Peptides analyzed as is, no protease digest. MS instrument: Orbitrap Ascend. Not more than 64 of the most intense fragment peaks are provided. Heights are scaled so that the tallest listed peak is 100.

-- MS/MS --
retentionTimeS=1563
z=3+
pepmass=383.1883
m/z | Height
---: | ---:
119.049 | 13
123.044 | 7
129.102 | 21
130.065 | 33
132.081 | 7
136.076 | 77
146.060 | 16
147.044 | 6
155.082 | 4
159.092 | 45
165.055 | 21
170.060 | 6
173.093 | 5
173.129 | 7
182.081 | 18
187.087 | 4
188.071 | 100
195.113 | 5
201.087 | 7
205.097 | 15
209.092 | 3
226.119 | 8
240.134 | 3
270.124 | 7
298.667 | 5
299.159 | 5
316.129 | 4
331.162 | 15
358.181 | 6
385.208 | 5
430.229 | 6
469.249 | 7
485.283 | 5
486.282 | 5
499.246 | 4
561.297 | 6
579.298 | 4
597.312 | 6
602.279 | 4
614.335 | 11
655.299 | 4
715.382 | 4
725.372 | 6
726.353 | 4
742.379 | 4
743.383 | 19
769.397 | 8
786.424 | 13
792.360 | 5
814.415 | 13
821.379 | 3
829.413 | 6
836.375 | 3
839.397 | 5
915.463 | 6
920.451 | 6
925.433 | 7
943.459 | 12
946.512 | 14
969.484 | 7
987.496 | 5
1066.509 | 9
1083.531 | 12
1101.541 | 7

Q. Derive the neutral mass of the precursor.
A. Taking the proton mass 1.00728 off the m/z and then multiplying by 3 gives 1146.543 Da.

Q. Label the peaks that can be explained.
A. 159.092 is imm(W); 743.383 is b6; 205.097 is y1; 786.424 is a7; 814.415 is b7; 943.459 is b8; 614.335 is b5; 469.249 is b4-NH3; 725.372 is b6-H2O; 597.312 is b5-NH3; 915.463 is a8; 358.181 is b3; 486.282 is b4; 299.159 is b5-NH3++; 298.667 is b5-H2O++; 316.129 is y2-H2O; 187.087 is y1-H2O; 715.382 is a6; 726.353 is b6-NH3

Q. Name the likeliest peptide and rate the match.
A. NSRKQEAEW - secure

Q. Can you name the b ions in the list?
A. b3, b4, b5, b6, b7 and b8.

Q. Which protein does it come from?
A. Clathrin light chain A (CLTA, P09496), residues 127 to 135.